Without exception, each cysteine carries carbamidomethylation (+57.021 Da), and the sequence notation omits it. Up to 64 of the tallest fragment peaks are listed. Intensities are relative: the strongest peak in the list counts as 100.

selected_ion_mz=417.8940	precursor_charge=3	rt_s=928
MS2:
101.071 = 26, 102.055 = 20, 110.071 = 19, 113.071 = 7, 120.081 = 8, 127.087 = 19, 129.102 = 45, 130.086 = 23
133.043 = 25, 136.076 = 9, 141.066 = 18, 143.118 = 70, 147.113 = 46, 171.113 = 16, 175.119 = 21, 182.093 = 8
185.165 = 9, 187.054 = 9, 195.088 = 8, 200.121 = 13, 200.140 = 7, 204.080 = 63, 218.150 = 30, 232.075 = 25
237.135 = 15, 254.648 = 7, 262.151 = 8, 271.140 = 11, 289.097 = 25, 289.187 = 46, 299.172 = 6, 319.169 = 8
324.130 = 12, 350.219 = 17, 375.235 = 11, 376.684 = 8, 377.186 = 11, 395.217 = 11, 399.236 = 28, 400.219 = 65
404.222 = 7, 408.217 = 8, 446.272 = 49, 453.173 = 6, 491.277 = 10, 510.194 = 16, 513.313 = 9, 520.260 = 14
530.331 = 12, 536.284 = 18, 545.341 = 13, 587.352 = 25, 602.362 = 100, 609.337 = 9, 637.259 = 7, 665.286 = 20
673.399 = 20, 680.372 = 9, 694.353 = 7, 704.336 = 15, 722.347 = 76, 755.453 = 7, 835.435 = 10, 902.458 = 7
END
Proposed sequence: LVHGEEGLQAAK
Confidence: very strong
Modifications: none
Formula: C54H90N16O18
Theoretical neutral mass: 1250.6619 Da
Precursor error: -1.4 ppm
Matched intensity: 46%
Bond coverage: 9 of 11
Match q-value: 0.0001
Peak assignments: y1 147.113, y2 218.150, y3 289.187, y5 530.331, y6 587.352, y9 902.458, y10^2 520.260, b3 350.219, b5 536.284, b7 722.347, b8 835.435, y1-H2O 129.102, y1-NH3 130.086, y2-H2O 200.140, y4-H2O 399.236, y4-NH3 400.219, b7-H2O 704.336, a2 185.165, a7 694.353, internal QAA 271.140, internal GLQ 299.172, internal HGE 324.130, internal HGEE 453.173, imm(Q) 101.071, imm(E) 102.055, imm(H) 110.071

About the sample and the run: Proteins were proteolysed with trypsin. The peptide ions were fragmented by HCD; the mass spectrometer was Orbitrap Exploris 480.